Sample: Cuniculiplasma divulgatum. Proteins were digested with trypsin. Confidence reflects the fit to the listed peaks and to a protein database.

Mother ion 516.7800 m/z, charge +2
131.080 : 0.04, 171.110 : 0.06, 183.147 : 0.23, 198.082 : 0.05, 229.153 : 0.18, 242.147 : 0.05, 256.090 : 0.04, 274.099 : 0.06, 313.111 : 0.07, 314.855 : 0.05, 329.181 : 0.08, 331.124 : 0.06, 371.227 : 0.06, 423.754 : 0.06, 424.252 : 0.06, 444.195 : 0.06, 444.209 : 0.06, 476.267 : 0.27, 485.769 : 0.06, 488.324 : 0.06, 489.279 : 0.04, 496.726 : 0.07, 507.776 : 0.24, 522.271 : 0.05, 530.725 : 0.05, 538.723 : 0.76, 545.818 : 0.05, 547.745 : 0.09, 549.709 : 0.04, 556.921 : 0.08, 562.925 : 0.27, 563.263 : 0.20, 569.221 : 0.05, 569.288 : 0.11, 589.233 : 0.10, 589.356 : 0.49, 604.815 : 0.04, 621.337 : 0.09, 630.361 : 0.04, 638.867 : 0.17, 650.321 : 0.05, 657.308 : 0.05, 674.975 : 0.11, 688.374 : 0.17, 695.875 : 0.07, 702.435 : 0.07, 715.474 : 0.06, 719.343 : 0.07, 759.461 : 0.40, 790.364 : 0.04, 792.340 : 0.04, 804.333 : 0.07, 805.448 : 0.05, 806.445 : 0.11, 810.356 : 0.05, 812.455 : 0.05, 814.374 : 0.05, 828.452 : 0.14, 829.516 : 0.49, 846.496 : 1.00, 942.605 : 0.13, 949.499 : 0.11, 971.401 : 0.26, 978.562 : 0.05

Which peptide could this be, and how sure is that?
DASGILSEIK
Confidence: very strong, 99%

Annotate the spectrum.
[(256.090, "b3-H2O"), (274.099, "b3"), (313.111, "b4-H2O"), (329.181, "int. ASGI"), (331.124, "b4"), (371.227, "y3-H2O"), (423.754, "y8^2"), (444.209, "b5"), (476.267, "y4"), (507.776, "precursor-H2O^2"), (589.356, "y5"), (702.435, "y6"), (759.461, "y7"), (846.496, "y8")]

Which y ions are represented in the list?
y4, y5, y6, y7 and y8.

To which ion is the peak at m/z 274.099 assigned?
The ion at m/z 274.099 is b3, corresponding to the first 3 residues (DAS), charge 1+.

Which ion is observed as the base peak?
That's y8 at m/z 846.496, in other words the last 8 residues (SGILSEIK), charge 1+.